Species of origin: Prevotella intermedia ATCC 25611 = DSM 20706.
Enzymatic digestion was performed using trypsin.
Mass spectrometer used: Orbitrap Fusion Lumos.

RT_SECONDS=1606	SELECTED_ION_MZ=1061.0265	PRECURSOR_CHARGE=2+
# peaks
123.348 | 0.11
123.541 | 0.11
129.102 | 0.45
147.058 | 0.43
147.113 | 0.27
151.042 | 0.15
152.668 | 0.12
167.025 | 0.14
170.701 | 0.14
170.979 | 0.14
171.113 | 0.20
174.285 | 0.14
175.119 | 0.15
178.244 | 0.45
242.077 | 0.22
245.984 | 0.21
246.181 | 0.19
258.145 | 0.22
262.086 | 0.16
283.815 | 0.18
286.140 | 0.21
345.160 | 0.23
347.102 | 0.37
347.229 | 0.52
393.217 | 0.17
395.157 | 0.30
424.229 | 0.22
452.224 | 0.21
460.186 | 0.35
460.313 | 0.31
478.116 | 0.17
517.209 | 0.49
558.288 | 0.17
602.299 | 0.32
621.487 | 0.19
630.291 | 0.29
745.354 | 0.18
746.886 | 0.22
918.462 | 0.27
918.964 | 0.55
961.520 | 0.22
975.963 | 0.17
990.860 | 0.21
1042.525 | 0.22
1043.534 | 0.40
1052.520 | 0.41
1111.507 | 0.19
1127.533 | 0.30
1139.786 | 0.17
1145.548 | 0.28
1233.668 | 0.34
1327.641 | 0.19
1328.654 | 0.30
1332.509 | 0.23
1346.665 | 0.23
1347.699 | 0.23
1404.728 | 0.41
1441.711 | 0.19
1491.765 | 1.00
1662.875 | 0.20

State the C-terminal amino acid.
Lysine (K).

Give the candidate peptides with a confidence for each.
GLDC[+71.0371]GISGNSGKDEEKLTVK
How sure: probable, 90%

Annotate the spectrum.
147.113,y1+
246.181,y2+
347.229,y3+
460.313,y4+
961.520,y8+
1233.668,y11+
1347.699,y12+
1404.728,y13+
1491.765,y14+
918.462,y17++
171.113,b2+
286.140,b3+
460.186,b4+
517.209,b5+
630.291,b6+
129.102,y1-H2O+
258.145,a3+
602.299,a6+
1052.520,precursor-NH3++
345.160,int C[+71.0371]GI
347.102,int DC[+71.0371]G
918.964,y17++ 13C

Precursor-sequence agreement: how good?
theoretical_mz=1061.0283; error=-1.6 ppm.

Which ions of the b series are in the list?
b2, b3, b4, b5 and b6.